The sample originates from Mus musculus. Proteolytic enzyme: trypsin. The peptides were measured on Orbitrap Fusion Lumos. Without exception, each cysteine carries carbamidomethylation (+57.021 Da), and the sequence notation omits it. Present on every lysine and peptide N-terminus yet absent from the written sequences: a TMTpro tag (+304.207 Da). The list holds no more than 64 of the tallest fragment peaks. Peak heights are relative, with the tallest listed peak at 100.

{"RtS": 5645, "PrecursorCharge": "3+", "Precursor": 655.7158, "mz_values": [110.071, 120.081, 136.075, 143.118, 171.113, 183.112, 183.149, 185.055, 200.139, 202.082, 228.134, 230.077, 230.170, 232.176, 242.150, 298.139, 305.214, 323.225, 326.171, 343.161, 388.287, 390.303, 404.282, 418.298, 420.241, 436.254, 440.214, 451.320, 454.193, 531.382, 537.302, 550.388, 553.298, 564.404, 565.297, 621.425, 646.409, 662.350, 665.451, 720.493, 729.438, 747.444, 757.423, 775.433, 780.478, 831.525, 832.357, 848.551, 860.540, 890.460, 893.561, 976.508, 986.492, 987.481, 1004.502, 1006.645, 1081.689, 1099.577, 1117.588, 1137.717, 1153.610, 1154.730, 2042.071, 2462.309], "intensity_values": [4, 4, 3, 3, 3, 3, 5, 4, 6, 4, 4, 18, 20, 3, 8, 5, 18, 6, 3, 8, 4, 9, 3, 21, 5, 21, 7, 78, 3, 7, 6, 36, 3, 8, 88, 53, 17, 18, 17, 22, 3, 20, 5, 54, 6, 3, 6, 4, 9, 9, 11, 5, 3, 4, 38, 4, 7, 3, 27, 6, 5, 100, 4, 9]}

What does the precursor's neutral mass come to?
The calculation (m/z − 1.00728) × 3 returns 1964.126 Da.

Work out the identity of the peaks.
| m/z | ion |
|---|---|
| 451.320 | y1 +K |
| 550.388 | y2 +V |
| 621.425 | y3 +A |
| 720.493 | y4 +V |
| 848.551 | y5 +Q |
| 436.254 | b1 +M |
| 565.297 | b2 +E |
| 662.350 | b3 +P |
| 775.433 | b4 +L |
| 890.460 | b5 +N[+0.9840] |
| 1004.502 | b6 +N |
| 1117.588 | b7 +L |
| 831.525 | y5-NH3 |
| 757.423 | b4-H2O |
| 986.492 | b6-H2O |
| 987.481 | b6-NH3 |
| 1099.577 | b7-H2O |
| 537.302 | a2 |
| 747.444 | a4 |
| 976.508 | a6 |
| 143.118 | int VA-CO |
| 171.113 | int VA |
| 200.139 | int NL-CO |
| 202.082 | int N[+0.9840]N-CO |
| 228.134 | int NL |
| 230.077 | int N[+0.9840]N |
| 242.150 | int LQ |
| 326.171 | int PLN[+0.9840] |
| 343.161 | int LN[+0.9840]N |
| 440.214 | int PLN[+0.9840]N |
| 553.298 | int PLN[+0.9840]NL |
| 305.214 | whole tag |

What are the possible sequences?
{"MEPLN[+0.9840]NLQVAVK": "95%", "MEPLNN[+0.9840]LQVAVK": "5%"}
Positional isomers that this scan does not fully resolve.

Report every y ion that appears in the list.
y1, y2, y3, y4 and y5.

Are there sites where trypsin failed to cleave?
None present.